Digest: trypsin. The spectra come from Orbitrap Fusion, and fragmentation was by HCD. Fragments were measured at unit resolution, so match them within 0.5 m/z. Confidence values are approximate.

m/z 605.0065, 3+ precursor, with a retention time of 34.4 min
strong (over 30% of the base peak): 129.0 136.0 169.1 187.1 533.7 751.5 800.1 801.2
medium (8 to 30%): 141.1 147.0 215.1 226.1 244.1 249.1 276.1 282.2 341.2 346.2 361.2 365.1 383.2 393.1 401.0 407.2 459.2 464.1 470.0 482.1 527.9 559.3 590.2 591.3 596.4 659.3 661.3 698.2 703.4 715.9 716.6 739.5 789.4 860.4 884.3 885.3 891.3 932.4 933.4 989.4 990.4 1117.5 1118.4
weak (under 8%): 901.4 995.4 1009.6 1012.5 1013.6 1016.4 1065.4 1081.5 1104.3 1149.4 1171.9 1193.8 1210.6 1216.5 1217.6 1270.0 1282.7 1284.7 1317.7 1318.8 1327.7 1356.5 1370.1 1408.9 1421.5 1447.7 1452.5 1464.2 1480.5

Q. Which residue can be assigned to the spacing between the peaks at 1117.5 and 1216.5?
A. Peak-to-peak difference 99.0; matches valine (V), residue mass 99.1.

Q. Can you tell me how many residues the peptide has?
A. Peptide length = 17 residues.

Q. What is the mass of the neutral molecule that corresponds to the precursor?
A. 1811.998 Da, calculated as (m/z − 1.00728) × 3.

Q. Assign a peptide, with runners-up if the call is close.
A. LTPALTVKEAQASNLEK
ID confidence: confident

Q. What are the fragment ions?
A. 147.0 y1 +K, 276.1 y2 +E, 590.2 y5 +SNL, 661.3 y6 +A, 789.4 y7 +Q, 860.4 y8 +A, 989.4 y9 +E, 1117.5 y10 +K, 559.3 y10^2, 1216.5 y11 +V, 1317.7 y12 +T, 659.3 y12^2, 715.9 y13^2 +L, 751.5 y14^2 +A, 800.1 y15^2 +P, 533.7 y15^3, 215.1 b2 +LT, 383.2 b4 +PA, 129.0 y1-H2O, 365.1 b4-H2O, 187.1 a2, 990.4 y9 13C, 1118.4 y10 13C, 1318.8 y12 13C